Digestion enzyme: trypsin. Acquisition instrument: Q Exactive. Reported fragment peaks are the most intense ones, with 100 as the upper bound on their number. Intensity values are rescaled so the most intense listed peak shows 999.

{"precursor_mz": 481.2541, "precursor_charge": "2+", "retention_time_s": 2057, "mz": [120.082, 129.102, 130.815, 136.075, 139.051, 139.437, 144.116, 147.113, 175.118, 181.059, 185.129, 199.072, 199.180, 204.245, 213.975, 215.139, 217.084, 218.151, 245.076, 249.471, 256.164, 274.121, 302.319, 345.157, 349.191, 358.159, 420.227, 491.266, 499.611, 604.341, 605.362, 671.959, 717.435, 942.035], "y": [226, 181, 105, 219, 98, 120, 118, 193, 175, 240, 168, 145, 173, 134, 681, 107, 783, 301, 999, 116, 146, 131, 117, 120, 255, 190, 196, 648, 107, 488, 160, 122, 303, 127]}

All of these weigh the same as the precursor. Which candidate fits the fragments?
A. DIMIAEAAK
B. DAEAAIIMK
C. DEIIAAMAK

Candidate C. The matched b and y ions number 2 for A, 1 for B and 9 for C.

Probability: 99%
Interpreted peaks:
129.102: y1-H2O
147.113: y1
185.129: internal IA
217.084: a2
218.151: y2
245.076: b2
256.164: internal IAA
274.121: internal AAM
349.191: y3
358.159: b3
420.227: y4
491.266: y5
604.341: y6
717.435: y7